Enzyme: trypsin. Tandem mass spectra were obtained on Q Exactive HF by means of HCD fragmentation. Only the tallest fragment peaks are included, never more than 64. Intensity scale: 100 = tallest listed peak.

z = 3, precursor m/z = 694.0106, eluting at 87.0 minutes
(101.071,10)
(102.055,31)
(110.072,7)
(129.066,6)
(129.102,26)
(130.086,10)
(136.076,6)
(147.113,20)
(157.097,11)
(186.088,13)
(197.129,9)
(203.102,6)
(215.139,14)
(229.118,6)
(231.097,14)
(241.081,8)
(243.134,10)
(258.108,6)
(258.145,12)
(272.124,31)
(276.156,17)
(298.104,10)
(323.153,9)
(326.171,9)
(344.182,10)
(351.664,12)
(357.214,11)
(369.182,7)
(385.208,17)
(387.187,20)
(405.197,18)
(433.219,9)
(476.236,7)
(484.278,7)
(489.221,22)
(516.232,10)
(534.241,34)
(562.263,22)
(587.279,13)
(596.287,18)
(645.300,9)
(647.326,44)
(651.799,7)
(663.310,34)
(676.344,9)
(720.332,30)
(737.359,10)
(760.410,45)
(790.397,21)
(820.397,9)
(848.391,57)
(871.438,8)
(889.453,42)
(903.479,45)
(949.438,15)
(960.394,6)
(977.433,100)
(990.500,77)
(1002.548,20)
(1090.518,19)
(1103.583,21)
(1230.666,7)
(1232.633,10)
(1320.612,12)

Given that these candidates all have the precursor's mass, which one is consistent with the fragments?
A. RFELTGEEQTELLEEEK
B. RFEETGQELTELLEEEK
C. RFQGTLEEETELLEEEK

Answer: B (RFEETGQELTELLEEEK). Counting the matched b and y ions gives 13 for A, 21 for B and 12 for C.

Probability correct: 0.99
Ions assigned: imm. Q at 101.071; imm. E at 102.055; y1-H2O at 129.102; y1-NH3 at 130.086; y1 at 147.113; int GQ at 186.088; int LT-H2O at 197.129; y3²⁺ at 203.102; int LT at 215.139; int ET at 231.097; int EL at 243.134; int QE at 258.108; y2-H2O at 258.145; y2 at 276.156; b5-H2O²⁺ at 323.153; int ELT-H2O at 326.171; int ELT at 344.182; b6-H2O²⁺ at 351.664; y3-H2O at 387.187; y3 at 405.197; b3 at 433.219; b8²⁺ at 489.221; y4-H2O at 516.232; y4 at 534.241; b4 at 562.263; b10-H2O²⁺ at 587.279; b10²⁺ at 596.287; b5-H2O at 645.300; y5 at 647.326; b11-H2O²⁺ at 651.799; b5 at 663.310; b6 at 720.332; y6 at 760.410; a7 at 820.397; b7 at 848.391; y7-H2O at 871.438; y7 at 889.453; a8 at 949.438; b8 at 977.433; y8 at 990.500; b9 at 1090.518; y9 at 1103.583; y10 at 1232.633; b11 at 1320.612
Probably co-isolated: GVDLVLNSLAEEK (2+), giving b2 at 157.097; b3 at 272.124; b4 at 385.208; y4 at 476.236; b5 at 484.278; y7 at 790.397; y8 at 903.479; y9 at 1002.548; y11 at 1230.666